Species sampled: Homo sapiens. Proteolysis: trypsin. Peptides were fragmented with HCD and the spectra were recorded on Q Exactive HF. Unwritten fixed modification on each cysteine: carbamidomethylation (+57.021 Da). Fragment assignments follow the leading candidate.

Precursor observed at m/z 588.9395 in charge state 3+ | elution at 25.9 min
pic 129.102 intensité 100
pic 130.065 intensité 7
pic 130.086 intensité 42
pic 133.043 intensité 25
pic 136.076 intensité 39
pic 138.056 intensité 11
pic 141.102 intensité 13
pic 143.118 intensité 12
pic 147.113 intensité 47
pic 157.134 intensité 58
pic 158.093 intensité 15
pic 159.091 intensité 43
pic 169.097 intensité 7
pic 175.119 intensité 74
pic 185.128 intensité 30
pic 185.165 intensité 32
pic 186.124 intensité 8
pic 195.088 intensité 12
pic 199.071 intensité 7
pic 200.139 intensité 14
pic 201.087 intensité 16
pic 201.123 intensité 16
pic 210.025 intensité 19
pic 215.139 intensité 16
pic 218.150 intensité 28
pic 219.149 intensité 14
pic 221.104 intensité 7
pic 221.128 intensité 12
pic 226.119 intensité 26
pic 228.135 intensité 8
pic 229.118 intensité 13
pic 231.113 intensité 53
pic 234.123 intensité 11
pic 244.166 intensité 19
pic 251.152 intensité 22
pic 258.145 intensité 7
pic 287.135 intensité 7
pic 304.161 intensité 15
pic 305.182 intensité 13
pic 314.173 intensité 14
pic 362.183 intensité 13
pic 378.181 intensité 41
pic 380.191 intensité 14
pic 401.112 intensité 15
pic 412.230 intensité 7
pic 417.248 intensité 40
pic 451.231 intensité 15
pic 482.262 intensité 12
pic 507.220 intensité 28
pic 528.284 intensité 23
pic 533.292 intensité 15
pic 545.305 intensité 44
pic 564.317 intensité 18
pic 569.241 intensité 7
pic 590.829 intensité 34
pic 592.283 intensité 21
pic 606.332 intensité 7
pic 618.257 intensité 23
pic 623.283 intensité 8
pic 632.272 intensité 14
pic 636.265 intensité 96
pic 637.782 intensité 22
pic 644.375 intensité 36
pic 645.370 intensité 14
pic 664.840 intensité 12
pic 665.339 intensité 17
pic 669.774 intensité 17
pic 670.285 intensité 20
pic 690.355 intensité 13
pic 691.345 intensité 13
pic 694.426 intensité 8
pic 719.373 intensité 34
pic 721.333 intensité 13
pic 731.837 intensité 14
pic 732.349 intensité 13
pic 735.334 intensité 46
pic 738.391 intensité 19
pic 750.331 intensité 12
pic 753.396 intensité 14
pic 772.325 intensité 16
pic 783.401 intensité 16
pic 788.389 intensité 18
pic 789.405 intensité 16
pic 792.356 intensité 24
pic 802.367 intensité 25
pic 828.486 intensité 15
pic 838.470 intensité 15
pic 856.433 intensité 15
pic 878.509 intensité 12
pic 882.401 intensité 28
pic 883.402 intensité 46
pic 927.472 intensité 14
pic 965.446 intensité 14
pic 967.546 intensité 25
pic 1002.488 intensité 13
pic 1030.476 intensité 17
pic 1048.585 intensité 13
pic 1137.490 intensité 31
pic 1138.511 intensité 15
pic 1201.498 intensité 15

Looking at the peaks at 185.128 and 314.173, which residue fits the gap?
The gap equals 129.045 and corresponds to glutamate (E), which has a residue mass of 129.043.

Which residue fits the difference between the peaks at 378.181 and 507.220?
The residue matching the gap of 129.039 is glutamate (E), residue mass 129.043.

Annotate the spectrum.
y1	147.113
y2	218.150
y3	378.181
y4	507.220
y5	636.265
y6	735.334
y7	882.401
y10	1201.498
y11++	669.774
b2	185.128
b3	314.173
b5	564.317
b8	883.402
b9	1030.476
y1-H2O	129.102
y1-NH3	130.086
y2-H2O	200.139
y2-NH3	201.123
y5-H2O	618.257
y8-CH4SO	965.446
y10-CH4SO	1137.490
y11-CH4SO++	637.782
a2	157.134
int ELH-H2O	362.183
int ELH	380.191
int AELH	451.231
C(cam) immonium	133.043

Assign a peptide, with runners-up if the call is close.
{"LAELHGN[+0.9840]M[+15.9949]FVEECAK": 0.95}

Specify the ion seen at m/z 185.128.
That peak, m/z 185.128, is b2: the first 2 residues (LA), charge 1+.

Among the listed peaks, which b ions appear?
b2, b3, b5, b8 and b9.

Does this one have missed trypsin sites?
It has none.

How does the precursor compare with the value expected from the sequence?
The calculated m/z equals 588.9359; accordingly, the error equals +6.1 ppm.